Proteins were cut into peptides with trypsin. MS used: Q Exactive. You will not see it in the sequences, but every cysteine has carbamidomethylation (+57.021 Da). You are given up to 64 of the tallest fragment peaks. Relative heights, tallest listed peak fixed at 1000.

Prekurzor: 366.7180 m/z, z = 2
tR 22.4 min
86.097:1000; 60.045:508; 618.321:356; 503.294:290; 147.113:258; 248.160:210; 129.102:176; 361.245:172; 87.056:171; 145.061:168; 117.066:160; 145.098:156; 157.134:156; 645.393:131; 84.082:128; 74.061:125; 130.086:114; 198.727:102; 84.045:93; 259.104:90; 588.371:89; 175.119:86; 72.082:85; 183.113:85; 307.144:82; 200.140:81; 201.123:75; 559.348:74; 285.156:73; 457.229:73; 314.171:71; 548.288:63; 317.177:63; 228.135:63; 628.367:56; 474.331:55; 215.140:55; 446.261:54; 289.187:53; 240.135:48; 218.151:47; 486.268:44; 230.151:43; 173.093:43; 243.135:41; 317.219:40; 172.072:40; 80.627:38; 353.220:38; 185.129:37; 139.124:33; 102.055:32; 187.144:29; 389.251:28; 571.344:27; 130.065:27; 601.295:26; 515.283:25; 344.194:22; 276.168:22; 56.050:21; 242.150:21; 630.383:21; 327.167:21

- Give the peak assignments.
  147.113 (y1 +K), 248.160 (y2 +T), 361.245 (y3 +L), 474.331 (y4 +I), 588.371 (y5 +N), 645.393 (y6 +G), 145.061 (b2 +SG), 259.104 (b3 +N), 129.102 (y1-H2O), 130.086 (y1-NH3), 230.151 (y2-H2O), 571.344 (y5-NH3), 628.367 (y6-NH3), 60.045 (a1), 117.066 (a2), 172.072 (internal-GN), 187.144 (internal-LT-CO), 200.140 (internal-NI-CO), 215.140 (internal-LT), 228.135 (internal-NI), 285.156 (internal-GNI), 74.061 (imm T), 84.082 (imm K-NH3), 86.097 (imm L/I), 87.056 (imm N)

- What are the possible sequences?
  SGNILTK
Posterior probability: 99%
Could also be: -
Probably co-isolated: TAIEAVK (2+, m/z 366.22): 173.093 (b2), 317.219 (y3), 446.261 (y4), 559.348 (y5), 630.383 (y6)